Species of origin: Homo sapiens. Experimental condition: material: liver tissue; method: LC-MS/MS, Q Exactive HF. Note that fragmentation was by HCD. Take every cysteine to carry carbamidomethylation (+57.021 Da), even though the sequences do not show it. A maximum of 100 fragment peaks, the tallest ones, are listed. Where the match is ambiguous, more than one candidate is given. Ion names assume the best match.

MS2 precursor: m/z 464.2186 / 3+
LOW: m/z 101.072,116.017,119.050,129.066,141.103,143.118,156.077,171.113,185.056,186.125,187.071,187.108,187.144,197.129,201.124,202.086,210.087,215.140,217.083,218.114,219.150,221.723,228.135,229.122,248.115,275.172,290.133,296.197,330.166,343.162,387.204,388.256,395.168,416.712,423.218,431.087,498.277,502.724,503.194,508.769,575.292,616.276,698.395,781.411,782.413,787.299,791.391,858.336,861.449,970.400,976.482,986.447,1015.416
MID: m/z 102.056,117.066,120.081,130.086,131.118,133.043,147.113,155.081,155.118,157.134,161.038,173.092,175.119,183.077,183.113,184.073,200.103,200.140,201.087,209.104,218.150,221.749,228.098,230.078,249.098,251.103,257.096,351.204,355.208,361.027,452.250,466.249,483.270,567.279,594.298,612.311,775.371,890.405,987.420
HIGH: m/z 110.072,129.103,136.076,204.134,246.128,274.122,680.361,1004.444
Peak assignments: imm(Q) (101.072); imm(E) (102.056); imm(H) (110.072); y1-H2O+ (129.103); y1-NH3+ (130.086); imm(C(cam)) (133.043); imm(Y) (136.076); y1+ (147.113); y2-H2O+ (200.140); y2-NH3+ (201.124); y2+ (218.150); a2+ (246.128); b2+ (274.122); internal IND (343.162); y3+ (355.208); b3+ (387.204); internal EQH (395.168); y4+ (483.270); y8++ (502.724); internal CIND (503.194); y5-H2O+ (594.298); y5+ (612.311); b5+ (616.276); y6+ (775.371); y7+ (890.405); y8-H2O+ (986.447); y8-NH3+ (987.420); y8+ (1004.444)
Putative peptide: ICINDYEQHAK
ID confidence: confident
Modifications: only the fixed ones
Molecular formula: C59H91N17O20S
Theoretical neutral mass: 1389.6347 Da
Bond coverage: 9 of 10
From protein: 2-Hydroxyacid oxidase 1 (HAO1, Q9UJM8)
Organism: Homo sapiens
Precursor neutral mass: 1389.634 Da
Residues whose order the peaks leave open: I1-C2